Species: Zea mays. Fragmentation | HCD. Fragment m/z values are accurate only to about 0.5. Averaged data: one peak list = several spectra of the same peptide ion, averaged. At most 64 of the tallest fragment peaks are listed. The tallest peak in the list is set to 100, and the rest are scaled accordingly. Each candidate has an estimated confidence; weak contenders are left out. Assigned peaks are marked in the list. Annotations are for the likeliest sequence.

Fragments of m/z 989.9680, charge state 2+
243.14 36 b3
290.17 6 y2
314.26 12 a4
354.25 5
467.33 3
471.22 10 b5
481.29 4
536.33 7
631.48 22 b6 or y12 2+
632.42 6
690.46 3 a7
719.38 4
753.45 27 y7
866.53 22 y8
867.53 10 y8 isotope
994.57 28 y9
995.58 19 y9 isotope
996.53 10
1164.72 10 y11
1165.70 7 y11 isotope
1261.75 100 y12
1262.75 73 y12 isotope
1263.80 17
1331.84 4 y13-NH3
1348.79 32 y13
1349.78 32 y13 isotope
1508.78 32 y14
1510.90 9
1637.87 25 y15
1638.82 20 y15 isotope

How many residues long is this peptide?
It has 19 residues.

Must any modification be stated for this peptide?
Modified: yes (carbamidomethylation on C6).

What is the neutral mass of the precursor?
Mass (neutral) 1977.921 Da, computed as (m/z − 1.00728) × 2.

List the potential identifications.
1) GGQVEC(cam)SPGIQLAFSGTDR	99%

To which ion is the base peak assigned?
You are looking at y12 at m/z 1261.75, which corresponds to the last 12 residues (PGIQLAFSGTDR), charge 1+.